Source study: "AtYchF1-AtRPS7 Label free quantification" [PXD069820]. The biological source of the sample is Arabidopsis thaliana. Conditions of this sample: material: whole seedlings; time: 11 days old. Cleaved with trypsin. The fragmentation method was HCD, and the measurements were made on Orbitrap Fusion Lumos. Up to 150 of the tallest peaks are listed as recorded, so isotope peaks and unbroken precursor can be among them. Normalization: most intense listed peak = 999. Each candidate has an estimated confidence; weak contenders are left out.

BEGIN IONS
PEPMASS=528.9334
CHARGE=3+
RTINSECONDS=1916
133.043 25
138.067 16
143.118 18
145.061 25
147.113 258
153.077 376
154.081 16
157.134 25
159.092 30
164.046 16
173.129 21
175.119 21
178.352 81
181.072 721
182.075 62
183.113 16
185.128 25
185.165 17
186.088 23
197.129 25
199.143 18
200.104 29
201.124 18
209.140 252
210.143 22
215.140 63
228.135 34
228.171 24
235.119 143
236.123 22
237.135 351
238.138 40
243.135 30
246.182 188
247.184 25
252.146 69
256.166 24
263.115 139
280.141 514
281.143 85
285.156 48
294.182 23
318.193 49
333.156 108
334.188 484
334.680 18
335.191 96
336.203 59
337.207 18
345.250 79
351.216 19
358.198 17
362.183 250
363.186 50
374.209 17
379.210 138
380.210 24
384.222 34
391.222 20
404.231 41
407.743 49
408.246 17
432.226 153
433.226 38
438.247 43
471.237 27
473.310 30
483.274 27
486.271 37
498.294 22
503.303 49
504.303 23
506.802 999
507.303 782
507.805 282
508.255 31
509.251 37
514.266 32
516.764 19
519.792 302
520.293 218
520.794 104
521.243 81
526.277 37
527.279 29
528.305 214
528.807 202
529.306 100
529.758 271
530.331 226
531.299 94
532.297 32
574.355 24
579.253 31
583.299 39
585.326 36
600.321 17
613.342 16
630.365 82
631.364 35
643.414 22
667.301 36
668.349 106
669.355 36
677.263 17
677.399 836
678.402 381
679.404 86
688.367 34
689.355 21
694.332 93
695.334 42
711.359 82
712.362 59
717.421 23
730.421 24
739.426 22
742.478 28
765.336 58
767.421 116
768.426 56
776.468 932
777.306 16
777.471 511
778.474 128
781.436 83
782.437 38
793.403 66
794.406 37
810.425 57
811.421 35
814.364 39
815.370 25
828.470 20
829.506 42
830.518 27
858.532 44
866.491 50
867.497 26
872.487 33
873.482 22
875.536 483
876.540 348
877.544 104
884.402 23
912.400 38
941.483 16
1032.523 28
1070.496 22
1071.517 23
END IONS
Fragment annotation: 147.113 = y1+ +K | 438.247 = y4+ +PHG | 781.436 = y7+ +PVF | 391.222 = y7++ | 471.237 = y8++ +C[+57.0215] | 145.061 = b2+ +SG | 583.299 = y10-H2O++ | 668.349 = y12-H2O++ | 133.043 = immonium C(cam) | 782.437 = y7+ M+1
Putative IDs:
#1 SGSGLIEC[+57.0215]PVFPHGK (0.90)
Mods: carbamidomethylation on C8
Molecular formula: C70H109N19O21S
Calculated mass: 1583.7766 Da
Explained intensity: 4%
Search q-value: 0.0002
Measured neutral mass: 1583.778 Da
Residues the ladder does not order: S1-G2, S3-E7, P9-F11, P12-G14